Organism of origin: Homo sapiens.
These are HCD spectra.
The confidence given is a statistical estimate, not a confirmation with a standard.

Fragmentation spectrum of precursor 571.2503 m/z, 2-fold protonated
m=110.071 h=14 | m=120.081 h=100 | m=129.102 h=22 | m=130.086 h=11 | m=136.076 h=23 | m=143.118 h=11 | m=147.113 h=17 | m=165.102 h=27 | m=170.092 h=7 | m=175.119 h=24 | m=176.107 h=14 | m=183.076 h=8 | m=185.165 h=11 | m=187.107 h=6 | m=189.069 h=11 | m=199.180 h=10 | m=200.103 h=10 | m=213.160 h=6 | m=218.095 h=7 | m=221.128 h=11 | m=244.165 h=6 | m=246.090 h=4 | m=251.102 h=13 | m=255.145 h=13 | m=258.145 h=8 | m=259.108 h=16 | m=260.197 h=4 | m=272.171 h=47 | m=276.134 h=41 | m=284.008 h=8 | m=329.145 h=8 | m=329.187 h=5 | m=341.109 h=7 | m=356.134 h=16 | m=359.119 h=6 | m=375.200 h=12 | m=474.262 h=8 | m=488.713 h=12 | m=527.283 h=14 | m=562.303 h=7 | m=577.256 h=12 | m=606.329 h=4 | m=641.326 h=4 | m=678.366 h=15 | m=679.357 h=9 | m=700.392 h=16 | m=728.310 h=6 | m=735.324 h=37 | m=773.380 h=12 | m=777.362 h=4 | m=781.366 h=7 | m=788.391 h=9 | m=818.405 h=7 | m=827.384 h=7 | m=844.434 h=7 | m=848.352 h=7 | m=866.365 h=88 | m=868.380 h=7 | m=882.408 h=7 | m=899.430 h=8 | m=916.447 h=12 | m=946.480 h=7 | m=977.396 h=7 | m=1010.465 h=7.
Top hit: FQMGTSDAER
ID confidence: confident, 99%
Also possible: none close
Modified residues: none; Molecular formula: C46H72N14O18S; Calculated mass: 1140.4870 Da; Precursor mass error: -0.8 ppm; Share of listed intensity explained: 39%; Protein: tRNA-dihydrouridine(20) synthase [NAD(P)+]-like (DUS2, Q9NX74); Residues: 86-95; Taxon: Homo sapiens; Measured neutral mass: 1140.486 Da
Fragment annotation:
m=110.071 h=14 n/a | m=120.081 h=100 imm F | m=129.102 h=22 n/a | m=130.086 h=11 n/a | m=136.076 h=23 n/a | m=143.118 h=11 n/a | m=147.113 h=17 n/a | m=165.102 h=27 n/a | m=170.092 h=7 n/a | m=175.119 h=24 y1 | m=176.107 h=14 n/a | m=183.076 h=8 n/a | m=185.165 h=11 n/a | m=187.107 h=6 n/a | m=189.069 h=11 n/a | m=199.180 h=10 n/a | m=200.103 h=10 n/a | m=213.160 h=6 n/a | m=218.095 h=7 n/a | m=221.128 h=11 n/a | m=244.165 h=6 n/a | m=246.090 h=4 n/a | m=251.102 h=13 n/a | m=255.145 h=13 n/a | m=258.145 h=8 n/a | m=259.108 h=16 b2-NH3 | m=260.197 h=4 n/a | m=272.171 h=47 n/a | m=276.134 h=41 b2 | m=284.008 h=8 n/a | m=329.145 h=8 n/a | m=329.187 h=5 n/a | m=341.109 h=7 n/a | m=356.134 h=16 n/a | m=359.119 h=6 n/a | m=375.200 h=12 y3 | m=474.262 h=8 n/a | m=488.713 h=12 y9-H2O 2+ | m=527.283 h=14 n/a | m=562.303 h=7 n/a | m=577.256 h=12 y5 | m=606.329 h=4 n/a | m=641.326 h=4 n/a | m=678.366 h=15 n/a | m=679.357 h=9 n/a | m=700.392 h=16 n/a | m=728.310 h=6 n/a | m=735.324 h=37 y7 | m=773.380 h=12 n/a | m=777.362 h=4 n/a | m=781.366 h=7 n/a | m=788.391 h=9 n/a | m=818.405 h=7 n/a | m=827.384 h=7 n/a | m=844.434 h=7 n/a | m=848.352 h=7 y8-H2O | m=866.365 h=88 y8 | m=868.380 h=7 n/a | m=882.408 h=7 n/a | m=899.430 h=8 n/a | m=916.447 h=12 n/a | m=946.480 h=7 n/a | m=977.396 h=7 y9-NH3 | m=1010.465 h=7 n/a.